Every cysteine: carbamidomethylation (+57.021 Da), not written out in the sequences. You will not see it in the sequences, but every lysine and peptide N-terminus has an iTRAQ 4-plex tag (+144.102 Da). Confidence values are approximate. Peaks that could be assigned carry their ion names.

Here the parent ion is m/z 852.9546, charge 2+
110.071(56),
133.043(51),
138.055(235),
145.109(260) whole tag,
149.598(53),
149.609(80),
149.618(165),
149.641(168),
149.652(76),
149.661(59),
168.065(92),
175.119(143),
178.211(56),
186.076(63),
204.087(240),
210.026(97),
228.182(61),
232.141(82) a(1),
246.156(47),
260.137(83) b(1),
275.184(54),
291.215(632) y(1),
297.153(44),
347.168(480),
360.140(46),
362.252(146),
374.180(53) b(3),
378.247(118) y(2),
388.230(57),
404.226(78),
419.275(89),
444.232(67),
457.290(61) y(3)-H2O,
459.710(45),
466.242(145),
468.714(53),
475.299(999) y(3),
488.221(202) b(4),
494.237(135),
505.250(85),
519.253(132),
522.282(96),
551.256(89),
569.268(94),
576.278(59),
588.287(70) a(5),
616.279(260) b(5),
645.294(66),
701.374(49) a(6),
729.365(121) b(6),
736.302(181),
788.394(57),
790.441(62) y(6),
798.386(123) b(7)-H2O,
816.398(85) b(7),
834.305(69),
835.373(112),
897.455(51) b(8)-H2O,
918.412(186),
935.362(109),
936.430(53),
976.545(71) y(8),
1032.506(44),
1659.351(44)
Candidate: N[+0.9840]GGNQLSVLSDPSK
ID confidence: very high
Modifications: deamidation on N1; Molecular formula: C66[13C]6H121N19[15N]2O26; Monoisotopic mass: 1703.8934 Da; Explained intensity: 42%; Bonds covered: 10 of 13; Protein match: Actin-like 11 (Actl11, Q9D5V1); Residues: 277-290

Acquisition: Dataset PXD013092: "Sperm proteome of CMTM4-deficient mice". The sample was sourced from Mus musculus. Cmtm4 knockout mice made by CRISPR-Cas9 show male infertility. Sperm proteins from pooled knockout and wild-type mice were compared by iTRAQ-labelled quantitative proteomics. The sample: material: sperm; itraq mix: Cmtm4 knockout and wild type. enzyme=trypsin. Data were collected on Q Exactive.